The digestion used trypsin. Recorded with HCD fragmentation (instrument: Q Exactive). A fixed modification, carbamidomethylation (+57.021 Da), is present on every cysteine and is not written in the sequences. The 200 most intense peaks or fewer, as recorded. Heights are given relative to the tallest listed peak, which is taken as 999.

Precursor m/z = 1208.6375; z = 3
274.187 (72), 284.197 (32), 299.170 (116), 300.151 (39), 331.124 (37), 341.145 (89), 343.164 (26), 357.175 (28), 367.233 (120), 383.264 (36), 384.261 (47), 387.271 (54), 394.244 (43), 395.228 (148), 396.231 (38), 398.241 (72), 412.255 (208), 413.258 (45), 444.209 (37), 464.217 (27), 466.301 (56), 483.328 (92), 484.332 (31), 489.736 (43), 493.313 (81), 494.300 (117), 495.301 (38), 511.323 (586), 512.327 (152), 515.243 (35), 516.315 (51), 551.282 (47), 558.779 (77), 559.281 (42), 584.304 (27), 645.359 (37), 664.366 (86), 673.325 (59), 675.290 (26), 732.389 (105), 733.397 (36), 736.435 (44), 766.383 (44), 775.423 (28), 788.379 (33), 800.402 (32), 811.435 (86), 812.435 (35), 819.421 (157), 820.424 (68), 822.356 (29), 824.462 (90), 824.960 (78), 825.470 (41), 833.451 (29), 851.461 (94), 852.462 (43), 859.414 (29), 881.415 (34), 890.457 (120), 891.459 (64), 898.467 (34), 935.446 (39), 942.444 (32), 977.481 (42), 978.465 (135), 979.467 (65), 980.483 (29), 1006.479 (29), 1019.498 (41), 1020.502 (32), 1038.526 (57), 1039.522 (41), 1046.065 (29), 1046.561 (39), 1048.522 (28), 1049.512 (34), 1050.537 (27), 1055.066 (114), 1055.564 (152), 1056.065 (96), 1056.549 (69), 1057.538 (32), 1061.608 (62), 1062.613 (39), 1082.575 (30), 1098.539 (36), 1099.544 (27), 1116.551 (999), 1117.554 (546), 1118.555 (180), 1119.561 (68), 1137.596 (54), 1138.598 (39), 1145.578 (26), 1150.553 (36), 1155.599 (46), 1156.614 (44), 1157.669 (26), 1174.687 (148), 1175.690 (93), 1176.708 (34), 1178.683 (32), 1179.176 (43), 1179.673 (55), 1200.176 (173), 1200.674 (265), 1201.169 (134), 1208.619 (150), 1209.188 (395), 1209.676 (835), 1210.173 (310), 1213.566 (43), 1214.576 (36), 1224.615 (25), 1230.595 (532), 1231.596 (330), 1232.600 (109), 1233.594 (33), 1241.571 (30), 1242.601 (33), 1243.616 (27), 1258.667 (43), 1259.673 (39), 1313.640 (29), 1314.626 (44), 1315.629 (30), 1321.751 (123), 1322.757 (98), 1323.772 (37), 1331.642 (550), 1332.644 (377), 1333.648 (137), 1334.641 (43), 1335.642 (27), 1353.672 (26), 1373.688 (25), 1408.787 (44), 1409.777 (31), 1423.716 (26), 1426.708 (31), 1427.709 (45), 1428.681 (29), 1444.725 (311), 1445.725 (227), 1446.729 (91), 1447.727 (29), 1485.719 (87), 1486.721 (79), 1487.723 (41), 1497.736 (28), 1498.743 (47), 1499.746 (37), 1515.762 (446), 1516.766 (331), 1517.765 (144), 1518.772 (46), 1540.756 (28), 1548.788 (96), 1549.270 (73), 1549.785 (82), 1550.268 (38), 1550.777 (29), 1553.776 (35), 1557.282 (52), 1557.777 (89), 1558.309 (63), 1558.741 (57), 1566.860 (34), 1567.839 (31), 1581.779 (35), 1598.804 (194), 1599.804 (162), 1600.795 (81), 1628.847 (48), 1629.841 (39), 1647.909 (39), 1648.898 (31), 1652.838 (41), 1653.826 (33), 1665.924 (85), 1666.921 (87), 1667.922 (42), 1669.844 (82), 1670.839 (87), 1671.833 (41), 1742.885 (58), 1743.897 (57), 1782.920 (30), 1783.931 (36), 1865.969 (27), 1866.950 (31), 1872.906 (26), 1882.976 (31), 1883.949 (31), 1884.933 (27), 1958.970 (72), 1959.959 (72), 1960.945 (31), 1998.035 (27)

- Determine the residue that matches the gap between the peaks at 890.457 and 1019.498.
  Observed 129.041, residue mass 129.043, matched to glutamate (E).

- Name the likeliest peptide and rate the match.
  #1 QIGIVPQDPLLFSGTVSENIALTNPEASSEEIVR	0.90

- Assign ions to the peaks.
  274.19 → y2
387.27 → y3
516.32 → y4
645.36 → y5
732.39 → y6
819.42 → y7
890.46 → y8
1019.50 → y9
1116.55 → y10
558.78 → y10++
1230.60 → y11
1331.64 → y12
1444.73 → y13
1515.76 → y14
1628.85 → y15
1742.89 → y16
1958.97 → y18
1557.28 → y29++
299.17 → b3
412.26 → b4
511.32 → b5
736.44 → b7
851.46 → b8
1061.61 → b10
1174.69 → b11
1321.75 → b12
1408.79 → b13
1566.86 → b15
1665.92 → b16
1098.54 → y10-H2O
1213.57 → y11-NH3
1313.64 → y12-H2O
1314.63 → y12-NH3
1426.71 → y13-H2O
1427.71 → y13-NH3
1498.74 → y14-NH3
394.24 → b4-H2O
395.23 → b4-NH3
493.31 → b5-H2O
494.30 → b5-NH3
833.45 → b8-H2O
1647.91 → b16-H2O
384.26 → a4
483.33 → a5
284.20 → internal-IGI
331.12 → internal-SEN
341.15 → internal-PQD
357.18 → internal-ENI
367.23 → internal-GIVP
383.26 → internal-IGIV
444.21 → internal-SENI
551.28 → internal-PQDPL
664.37 → internal-PQDPLL
396.23 → b4-NH3 iso1
413.26 → b4 iso1
484.33 → a5 iso1
495.30 → b5-NH3 iso1
512.33 → b5 iso1
559.28 → y10++ iso1
733.40 → y6 iso1
820.42 → y7 iso1
852.46 → b8 iso1
891.46 → y8 iso1
1020.50 → y9 iso1
1062.61 → b10 iso1
1099.54 → y10-H2O iso1
1117.55 → y10 iso1
1118.56 → y10 iso2
1119.56 → y10 iso3
1175.69 → b11 iso1
1214.58 → y11-NH3 iso1
1231.60 → y11 iso1
1232.60 → y11 iso2
1233.59 → y11 iso3
1315.63 → y12-NH3 iso1
1322.76 → b12 iso1
1323.77 → b12 iso2
1332.64 → y12 iso1
1333.65 → y12 iso2
1334.64 → y12 iso3
1445.73 → y13 iso1
1446.73 → y13 iso2
1447.73 → y13 iso3
1499.75 → y14-NH3 iso1
1516.77 → y14 iso1
1517.77 → y14 iso2
1518.77 → y14 iso3
1557.78 → y29++ iso1
1629.84 → y15 iso1
1666.92 → b16 iso1
1667.92 → b16 iso2
1743.90 → y16 iso1
1959.96 → y18 iso1

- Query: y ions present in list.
  y2, y3, y4, y5, y6, y7, y8, y9, y10, y11, y12, y13, y14, y15, y16, y18 and y29.

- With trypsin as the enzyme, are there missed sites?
  Count: 0.

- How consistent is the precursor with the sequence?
  The theoretical m/z is 1208.6316, which gives an error of +4.9 ppm.

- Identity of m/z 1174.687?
  m/z 1174.687 is b11: the first 11 residues (QIGIVPQDPLL), charge 1+.